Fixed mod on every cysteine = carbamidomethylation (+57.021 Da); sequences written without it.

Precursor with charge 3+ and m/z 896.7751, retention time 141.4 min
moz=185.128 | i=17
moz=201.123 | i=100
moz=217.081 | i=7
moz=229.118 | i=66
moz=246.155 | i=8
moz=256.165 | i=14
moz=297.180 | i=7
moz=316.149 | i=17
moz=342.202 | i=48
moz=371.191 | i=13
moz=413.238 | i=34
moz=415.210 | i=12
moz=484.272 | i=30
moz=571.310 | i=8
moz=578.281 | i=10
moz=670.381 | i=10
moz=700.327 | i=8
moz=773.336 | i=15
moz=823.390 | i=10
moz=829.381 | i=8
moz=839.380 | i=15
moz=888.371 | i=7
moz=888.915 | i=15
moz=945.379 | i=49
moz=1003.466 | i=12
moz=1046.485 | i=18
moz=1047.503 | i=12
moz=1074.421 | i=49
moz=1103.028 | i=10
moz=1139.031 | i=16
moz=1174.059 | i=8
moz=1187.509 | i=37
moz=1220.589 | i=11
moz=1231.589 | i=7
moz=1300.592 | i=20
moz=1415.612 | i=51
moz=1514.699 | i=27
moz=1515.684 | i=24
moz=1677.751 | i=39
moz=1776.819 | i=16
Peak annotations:
246.155: y2
773.336: y6
888.371: y7
945.379: y8
1074.421: y9
1187.509: y10
1300.592: y11
1415.612: y12
1514.699: y13
1677.751: y14
839.380: y14++
1776.819: y15
888.915: y15++
1046.485: y18++
1103.028: y19++
1174.059: y21++
229.118: b2
342.202: b3
413.238: b4
484.272: b5
201.123: a2
185.128: int. LA
217.081: int. SE
256.165: int. LAA
316.149: int. SEV
Putative IDs: {"DILAALSEVVYVDLLEGDTECHAR": 0.99}
Formula: C116H186N30O41S | Precursor error: -2.9 ppm | Explained intensity: 81% | Cleavages seen: 16 of 23 | Neutral mass: 2687.303 Da

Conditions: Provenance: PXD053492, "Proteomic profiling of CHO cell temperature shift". This one is from Cricetulus griseus. Experimental condition: strain: CHO-K1 (monoclonal antibody producing); material: cells; medium: SFM-II; treatment: temperature shift to 31 °C. Protein cleavage by trypsin. The fragmentation method was HCD, and the measurements were made on Orbitrap Eclipse.